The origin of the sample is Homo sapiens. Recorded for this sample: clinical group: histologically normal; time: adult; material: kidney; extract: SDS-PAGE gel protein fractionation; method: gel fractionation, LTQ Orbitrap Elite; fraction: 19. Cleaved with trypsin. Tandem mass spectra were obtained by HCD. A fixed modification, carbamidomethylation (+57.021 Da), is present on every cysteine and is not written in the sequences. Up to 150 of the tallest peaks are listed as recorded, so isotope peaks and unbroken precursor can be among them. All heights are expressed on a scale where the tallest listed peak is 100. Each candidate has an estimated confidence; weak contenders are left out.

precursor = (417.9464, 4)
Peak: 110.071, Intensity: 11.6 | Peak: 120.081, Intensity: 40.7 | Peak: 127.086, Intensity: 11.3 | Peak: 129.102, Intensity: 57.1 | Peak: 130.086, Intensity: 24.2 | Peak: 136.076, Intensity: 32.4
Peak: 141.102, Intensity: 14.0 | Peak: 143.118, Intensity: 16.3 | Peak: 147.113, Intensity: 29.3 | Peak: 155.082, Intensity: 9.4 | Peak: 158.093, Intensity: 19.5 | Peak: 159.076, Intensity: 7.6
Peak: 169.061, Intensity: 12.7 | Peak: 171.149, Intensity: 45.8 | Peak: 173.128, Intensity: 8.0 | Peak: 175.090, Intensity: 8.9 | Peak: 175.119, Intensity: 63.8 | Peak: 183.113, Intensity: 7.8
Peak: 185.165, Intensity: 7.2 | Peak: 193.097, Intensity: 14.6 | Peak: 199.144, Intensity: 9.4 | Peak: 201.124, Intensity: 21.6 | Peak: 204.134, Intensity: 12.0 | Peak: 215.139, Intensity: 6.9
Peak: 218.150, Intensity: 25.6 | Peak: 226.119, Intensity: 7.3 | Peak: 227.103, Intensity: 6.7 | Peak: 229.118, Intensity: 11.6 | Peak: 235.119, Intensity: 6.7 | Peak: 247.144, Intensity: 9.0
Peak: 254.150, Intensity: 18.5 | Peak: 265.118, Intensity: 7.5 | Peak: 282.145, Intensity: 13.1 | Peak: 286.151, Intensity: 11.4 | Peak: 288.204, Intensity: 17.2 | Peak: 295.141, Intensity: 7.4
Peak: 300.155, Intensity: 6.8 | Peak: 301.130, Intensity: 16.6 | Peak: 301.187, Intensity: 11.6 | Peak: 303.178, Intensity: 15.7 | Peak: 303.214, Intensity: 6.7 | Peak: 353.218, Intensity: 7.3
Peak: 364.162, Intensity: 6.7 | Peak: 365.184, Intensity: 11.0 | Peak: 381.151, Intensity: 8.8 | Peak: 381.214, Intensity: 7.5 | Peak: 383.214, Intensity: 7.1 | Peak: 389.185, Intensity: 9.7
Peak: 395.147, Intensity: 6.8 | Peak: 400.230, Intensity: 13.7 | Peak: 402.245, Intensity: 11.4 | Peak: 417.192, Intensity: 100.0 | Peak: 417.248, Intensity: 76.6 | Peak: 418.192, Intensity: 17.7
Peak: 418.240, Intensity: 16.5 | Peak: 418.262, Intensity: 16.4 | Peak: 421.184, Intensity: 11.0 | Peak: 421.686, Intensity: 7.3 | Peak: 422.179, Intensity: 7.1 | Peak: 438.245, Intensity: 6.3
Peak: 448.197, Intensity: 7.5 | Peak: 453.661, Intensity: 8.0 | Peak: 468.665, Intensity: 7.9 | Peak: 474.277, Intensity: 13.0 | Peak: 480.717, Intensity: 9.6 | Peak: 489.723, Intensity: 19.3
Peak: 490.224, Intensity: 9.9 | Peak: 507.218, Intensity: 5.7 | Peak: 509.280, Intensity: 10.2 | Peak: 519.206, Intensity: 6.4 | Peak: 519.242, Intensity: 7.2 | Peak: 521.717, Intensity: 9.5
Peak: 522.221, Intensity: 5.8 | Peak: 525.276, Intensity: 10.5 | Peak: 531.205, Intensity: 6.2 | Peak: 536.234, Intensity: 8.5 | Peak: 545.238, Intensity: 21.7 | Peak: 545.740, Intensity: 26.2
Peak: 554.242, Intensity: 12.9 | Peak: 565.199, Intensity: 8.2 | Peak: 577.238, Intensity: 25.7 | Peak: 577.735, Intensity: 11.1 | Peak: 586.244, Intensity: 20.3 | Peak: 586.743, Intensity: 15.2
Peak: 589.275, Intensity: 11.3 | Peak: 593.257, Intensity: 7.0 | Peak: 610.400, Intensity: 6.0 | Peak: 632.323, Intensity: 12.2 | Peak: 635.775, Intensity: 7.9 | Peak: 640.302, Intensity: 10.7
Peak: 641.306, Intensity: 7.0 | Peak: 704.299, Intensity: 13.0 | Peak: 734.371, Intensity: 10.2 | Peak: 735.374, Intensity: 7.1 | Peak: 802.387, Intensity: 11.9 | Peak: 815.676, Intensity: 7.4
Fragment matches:
  110.071 H immonium
  129.102 y1-H2O
  130.086 y1-NH3
  147.113 y1
  159.076 a2
  169.061 b2-H2O
  201.124 y2-NH3
  218.150 y2
  282.145 b3-H2O
  295.141 y5(2+)
  300.155 b3
  301.187 y3-CH4SO
  365.184 y3
  381.214 b4-H2O
  389.185 y7-CH4SO(2+)
  421.184 y7(2+)
  421.686 y7(2+) isotope
  438.245 y4-CH4SO
  489.723 y9-CH4SO(2+)
  490.224 y9-CH4SO(2+) isotope
  521.717 y9(2+)
  522.221 y9(2+) isotope
  525.276 y5-CH4SO
  554.242 y10-CH4SO(2+)
  577.238 y10-H2O(2+)
  577.735 y10-H2O(2+) isotope
  586.244 y10(2+)
  586.743 y10(2+) isotope
  589.275 y5
  635.775 y11(2+)
  640.302 y6-CH4SO
  641.306 y6-CH4SO isotope
  704.299 y6
Top candidate: EGIVVESNHDSHM[+15.9949]AK
Est. probability: 0.99
Mods: oxidation on M13
Intensity explained: 33%
Backbone bonds with an ion: 10 of 14
From protein: Na(+)/H(+) exchange regulatory cofactor NHE-RF3 (PDZK1, Q5T2W1)
Residues: 486-500
Observed mass: 1667.756 Da
Order not fixed by the main ion series: E1-I3, S7-N8, S11-H12